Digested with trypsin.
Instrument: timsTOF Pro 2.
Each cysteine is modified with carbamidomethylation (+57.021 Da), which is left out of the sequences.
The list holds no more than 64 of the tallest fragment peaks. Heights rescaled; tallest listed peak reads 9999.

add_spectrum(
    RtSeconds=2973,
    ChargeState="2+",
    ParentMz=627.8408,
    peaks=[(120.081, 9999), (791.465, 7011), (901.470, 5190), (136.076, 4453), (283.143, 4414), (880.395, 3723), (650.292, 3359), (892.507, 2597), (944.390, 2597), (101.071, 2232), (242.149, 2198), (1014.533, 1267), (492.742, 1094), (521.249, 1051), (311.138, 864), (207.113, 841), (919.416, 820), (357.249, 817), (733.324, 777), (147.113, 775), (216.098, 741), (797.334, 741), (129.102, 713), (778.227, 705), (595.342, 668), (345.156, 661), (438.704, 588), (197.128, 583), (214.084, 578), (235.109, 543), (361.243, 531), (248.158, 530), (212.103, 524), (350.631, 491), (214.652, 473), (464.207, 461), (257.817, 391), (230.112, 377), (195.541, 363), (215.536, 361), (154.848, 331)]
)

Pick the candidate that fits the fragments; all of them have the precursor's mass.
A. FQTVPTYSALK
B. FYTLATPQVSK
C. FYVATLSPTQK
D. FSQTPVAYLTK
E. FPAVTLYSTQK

The answer is FSQTPVAYLTK, option D. Count the b and y ions that match: 1 for A, 2 for B, 2 for C, 8 for D and 1 for E.

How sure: 0.99
What each peak is:
| m/z | ion |
|---|---|
| 101.071 | Q immonium |
| 120.081 | F immonium |
| 129.102 | y1-H2O |
| 136.076 | Y immonium |
| 147.113 | y1 |
| 197.128 | int(PV) |
| 207.113 | a2 |
| 212.103 | int(QT-H2O) |
| 216.098 | int(SQ) |
| 230.112 | int(QT) |
| 235.109 | b2 |
| 248.158 | y2 |
| 345.156 | b3-H2O |
| 361.243 | y3 |
| 464.207 | b4 |
| 595.342 | y5 |
| 791.465 | y7 |
| 892.507 | y8 |